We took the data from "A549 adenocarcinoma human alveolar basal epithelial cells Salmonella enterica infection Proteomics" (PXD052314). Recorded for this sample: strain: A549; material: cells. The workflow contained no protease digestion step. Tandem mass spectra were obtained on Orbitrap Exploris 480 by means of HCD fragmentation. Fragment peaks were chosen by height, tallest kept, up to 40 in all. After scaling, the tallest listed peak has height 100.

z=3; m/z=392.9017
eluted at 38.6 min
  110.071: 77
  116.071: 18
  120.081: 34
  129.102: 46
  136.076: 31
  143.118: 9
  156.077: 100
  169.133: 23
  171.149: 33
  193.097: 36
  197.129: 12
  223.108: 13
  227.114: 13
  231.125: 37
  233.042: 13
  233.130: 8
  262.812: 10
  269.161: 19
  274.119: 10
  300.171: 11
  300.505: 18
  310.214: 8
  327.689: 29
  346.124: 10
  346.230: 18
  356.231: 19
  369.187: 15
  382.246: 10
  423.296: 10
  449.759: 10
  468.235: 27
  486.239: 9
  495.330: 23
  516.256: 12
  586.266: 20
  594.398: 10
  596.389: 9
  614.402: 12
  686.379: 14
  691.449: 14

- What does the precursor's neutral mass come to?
  Subtract 1.00728 from the m/z and multiply the result by 3: 1175.683 Da.

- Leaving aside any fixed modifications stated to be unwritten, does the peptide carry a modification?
  No modifications to list.

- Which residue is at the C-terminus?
  Histidine [H].

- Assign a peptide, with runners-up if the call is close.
  GYKHPVLLLH [99%]

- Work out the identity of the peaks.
  156.077 y1, 269.161 y2, 382.246 y3, 495.330 y4, 594.398 y5, 691.449 y6, 346.230 y6 2+, 468.235 b4-H2O, 193.097 a2, 169.133 internal PV-CO, 197.129 internal PV, 310.214 internal PVL, 423.296 internal PVLL, 110.071 Imm-H, 136.076 Imm-Y